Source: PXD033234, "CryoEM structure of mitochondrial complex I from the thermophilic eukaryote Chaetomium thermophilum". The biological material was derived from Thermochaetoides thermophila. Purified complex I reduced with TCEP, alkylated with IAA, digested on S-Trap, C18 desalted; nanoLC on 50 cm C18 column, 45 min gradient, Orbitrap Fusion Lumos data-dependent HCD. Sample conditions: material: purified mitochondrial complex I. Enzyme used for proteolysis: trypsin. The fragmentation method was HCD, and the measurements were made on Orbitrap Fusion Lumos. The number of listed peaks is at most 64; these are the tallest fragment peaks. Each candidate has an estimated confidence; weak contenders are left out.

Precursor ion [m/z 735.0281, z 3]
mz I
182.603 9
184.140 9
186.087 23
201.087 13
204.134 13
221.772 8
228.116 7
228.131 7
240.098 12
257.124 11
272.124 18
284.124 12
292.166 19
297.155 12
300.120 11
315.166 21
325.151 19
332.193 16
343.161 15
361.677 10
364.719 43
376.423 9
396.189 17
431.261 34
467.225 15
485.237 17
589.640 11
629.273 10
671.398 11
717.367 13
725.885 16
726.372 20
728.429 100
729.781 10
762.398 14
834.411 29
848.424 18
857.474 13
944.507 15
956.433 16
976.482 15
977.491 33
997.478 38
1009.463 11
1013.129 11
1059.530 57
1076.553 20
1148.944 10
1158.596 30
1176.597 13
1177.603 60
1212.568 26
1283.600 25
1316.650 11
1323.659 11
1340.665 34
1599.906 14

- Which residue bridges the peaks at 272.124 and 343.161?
  With a residue mass of 71.037, alanine (A) matches the gap of 71.037.

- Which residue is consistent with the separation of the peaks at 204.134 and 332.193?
  The gap equals 128.059 and corresponds to glutamine (Q), which has a residue mass of 128.059.

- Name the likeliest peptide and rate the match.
  #1 EAAAAAATTESAVDSEPTVVQGK: 99%

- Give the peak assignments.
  {"internal-QG": 186.087, "b2": 201.087, "y2": 204.134, "b3": 272.124, "y3-NH3": 315.166, "b4-H2O": 325.151, "y3": 332.193, "b4": 343.161, "y7++": 364.719, "b5-H2O": 396.189, "y4": 431.261, "b6-H2O": 467.225, "b6": 485.237, "y7": 728.429, "y8": 857.474, "y9": 944.507, "b11-H2O": 956.433, "y10": 1059.530, "y11": 1158.596}

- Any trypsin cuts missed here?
  Missed cleavages: none.

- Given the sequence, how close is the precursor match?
  The theoretical m/z is 735.0290, which gives an error of -1.2 ppm.